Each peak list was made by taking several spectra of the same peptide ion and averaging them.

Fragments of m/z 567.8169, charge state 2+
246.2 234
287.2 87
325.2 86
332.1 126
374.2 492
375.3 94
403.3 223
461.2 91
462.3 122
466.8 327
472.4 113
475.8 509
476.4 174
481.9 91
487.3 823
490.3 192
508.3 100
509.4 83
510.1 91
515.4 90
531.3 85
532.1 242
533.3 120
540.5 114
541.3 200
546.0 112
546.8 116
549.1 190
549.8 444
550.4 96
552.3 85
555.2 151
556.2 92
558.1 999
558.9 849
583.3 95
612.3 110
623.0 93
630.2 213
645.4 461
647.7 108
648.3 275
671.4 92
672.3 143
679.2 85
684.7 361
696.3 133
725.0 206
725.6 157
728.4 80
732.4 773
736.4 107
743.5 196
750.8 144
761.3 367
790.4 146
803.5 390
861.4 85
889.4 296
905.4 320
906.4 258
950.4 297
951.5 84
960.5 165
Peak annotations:
246.2	y2 +AR
374.2	y3 +Q
487.3	y4 +L
645.4	y6 +SA
732.4	y7 +S
803.5	y8 +A
950.4	y9 +F
475.8	y9^2
332.1	b3 +ALF
403.3	b4 +A
490.3	b5 +S
648.3	b7 +SA
761.3	b8 +L
889.4	b9 +Q
960.5	b10 +A
541.3	y5-17
743.5	b8-18
375.3	y3 iso1
951.5	y9 iso1
Peptide: ALFASSALQAR
ID confidence: confident, 99%
Mods: none; Monoisotopic mass: 1133.6193 Da; Share of listed intensity explained: 43%; Cleavages seen: 8 of 10; Protein: Small ribosomal subunit protein uS4m (nam9, O60063); Position in protein: 105-115; Taxon: Schizosaccharomyces pombe

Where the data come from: The sample analysed here came from Schizosaccharomyces pombe. Ions fragmented via CID. Fragment masses are of low resolution, good to about 0.5 m/z.